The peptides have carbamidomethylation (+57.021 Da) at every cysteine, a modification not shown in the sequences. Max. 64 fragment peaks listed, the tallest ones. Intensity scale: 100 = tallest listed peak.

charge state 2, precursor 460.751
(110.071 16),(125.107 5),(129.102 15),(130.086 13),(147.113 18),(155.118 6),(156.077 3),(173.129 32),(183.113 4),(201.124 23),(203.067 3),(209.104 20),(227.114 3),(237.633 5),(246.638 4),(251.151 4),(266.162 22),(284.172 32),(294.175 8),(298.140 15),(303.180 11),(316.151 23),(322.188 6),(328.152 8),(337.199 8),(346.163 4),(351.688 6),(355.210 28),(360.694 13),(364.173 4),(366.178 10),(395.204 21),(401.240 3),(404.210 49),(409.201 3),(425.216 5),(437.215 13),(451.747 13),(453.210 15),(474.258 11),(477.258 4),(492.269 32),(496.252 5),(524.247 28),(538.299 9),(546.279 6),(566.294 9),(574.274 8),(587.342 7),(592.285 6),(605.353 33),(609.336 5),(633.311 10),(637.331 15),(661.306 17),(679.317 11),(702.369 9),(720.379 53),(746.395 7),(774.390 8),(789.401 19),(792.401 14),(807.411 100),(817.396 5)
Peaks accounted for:
  147.113 y1
  284.172 y2
  355.210 y3
  492.269 y4
  246.638 y4^2
  720.379 y6
  360.694 y6^2
  807.411 y7
  404.210 y7^2
  201.124 b2
  566.294 b5
  637.331 b6
  774.390 b7
  129.102 y1-H2O
  130.086 y1-NH3
  266.162 y2-H2O
  337.199 y3-H2O
  474.258 y4-H2O
  789.401 y7-H2O
  395.204 y7-H2O^2
  183.113 b2-H2O
  173.129 a2
  538.299 a5
  609.336 a6
  746.395 a7
  451.747 parent-H2O^2
  209.104 internal HA
  298.140 internal SQ(deam)V-H2O
  316.151 internal SQ(deam)V
  346.163 internal HAH
  366.178 internal Q(deam)VH
  437.215 internal Q(deam)VHA
  453.210 internal SQ(deam)VH
  110.071 imm(H)
Potential peptides:
1. LSQ(deam)VHAHK (confidence 75%)
Neutral mass: 919.487 Da

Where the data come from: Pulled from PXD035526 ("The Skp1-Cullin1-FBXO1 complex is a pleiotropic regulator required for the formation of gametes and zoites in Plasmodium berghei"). Sample: Plasmodium berghei anka. Formaldehyde-fixed parasites lysed in RIPA, anti-HA magnetic bead immunoprecipitation, on-bead urea reduction/alkylation and trypsin digestion, C18 desalting; nanoLC-ESI-MS/MS DDA on Q Exactive Plus or Orbitrap Fusion Lumos, 90 min C18 gradient. Experimental condition: strain: ANKA; extract: anti-HA co-immunoprecipitation.